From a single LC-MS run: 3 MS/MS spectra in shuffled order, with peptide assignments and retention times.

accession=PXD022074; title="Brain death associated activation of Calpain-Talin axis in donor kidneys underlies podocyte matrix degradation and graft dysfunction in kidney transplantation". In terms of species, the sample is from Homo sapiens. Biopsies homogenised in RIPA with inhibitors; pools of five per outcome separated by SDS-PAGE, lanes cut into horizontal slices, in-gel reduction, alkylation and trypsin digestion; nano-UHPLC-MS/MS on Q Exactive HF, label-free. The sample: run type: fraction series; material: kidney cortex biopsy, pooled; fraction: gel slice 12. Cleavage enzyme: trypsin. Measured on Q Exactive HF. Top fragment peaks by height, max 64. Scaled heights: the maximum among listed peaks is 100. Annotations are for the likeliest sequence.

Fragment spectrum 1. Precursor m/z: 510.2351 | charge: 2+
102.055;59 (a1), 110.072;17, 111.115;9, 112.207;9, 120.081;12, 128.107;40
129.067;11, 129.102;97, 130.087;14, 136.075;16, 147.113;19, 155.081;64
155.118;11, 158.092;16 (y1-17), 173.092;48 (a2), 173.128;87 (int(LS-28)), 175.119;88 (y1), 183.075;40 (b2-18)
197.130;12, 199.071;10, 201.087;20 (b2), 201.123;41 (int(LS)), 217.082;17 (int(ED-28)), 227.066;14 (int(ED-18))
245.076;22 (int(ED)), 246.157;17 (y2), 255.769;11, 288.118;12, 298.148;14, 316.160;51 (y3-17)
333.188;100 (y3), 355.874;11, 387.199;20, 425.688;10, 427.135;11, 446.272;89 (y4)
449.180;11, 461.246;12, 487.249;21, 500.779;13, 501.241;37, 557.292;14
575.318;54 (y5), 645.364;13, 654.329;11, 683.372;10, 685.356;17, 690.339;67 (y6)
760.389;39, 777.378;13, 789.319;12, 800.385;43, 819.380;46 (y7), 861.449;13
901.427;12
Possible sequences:
  EAEDELSAR	very strong, 99%
tR = 27.1 min

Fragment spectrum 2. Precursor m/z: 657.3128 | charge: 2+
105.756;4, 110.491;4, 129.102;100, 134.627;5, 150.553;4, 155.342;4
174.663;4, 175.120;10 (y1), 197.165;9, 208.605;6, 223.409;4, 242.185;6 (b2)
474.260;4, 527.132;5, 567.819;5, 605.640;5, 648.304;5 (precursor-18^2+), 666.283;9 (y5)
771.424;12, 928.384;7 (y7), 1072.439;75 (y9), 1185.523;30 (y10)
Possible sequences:
  KIGSFDETC[Carbamidomethyl]TR	very strong, 99%
tR = 28.5 min

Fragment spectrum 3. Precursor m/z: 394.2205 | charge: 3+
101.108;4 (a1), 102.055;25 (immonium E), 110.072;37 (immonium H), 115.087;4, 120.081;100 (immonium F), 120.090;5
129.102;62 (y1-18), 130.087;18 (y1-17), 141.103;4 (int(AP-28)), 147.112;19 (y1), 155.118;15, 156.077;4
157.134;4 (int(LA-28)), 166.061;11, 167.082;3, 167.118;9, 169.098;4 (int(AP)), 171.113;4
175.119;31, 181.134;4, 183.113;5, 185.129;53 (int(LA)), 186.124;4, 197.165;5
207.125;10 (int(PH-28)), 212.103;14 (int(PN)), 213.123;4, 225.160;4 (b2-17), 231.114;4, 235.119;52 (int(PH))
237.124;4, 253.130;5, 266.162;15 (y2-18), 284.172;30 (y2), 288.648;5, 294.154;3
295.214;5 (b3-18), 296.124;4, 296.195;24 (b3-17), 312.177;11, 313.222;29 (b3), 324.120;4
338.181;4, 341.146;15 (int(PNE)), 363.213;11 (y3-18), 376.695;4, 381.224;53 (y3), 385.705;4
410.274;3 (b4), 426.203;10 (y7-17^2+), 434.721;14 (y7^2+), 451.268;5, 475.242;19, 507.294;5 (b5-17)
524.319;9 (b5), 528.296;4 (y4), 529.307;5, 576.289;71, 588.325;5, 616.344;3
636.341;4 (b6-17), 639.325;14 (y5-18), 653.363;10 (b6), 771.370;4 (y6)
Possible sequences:
  KLAPNEFPHK	very strong, 99%
tR = 25.8 min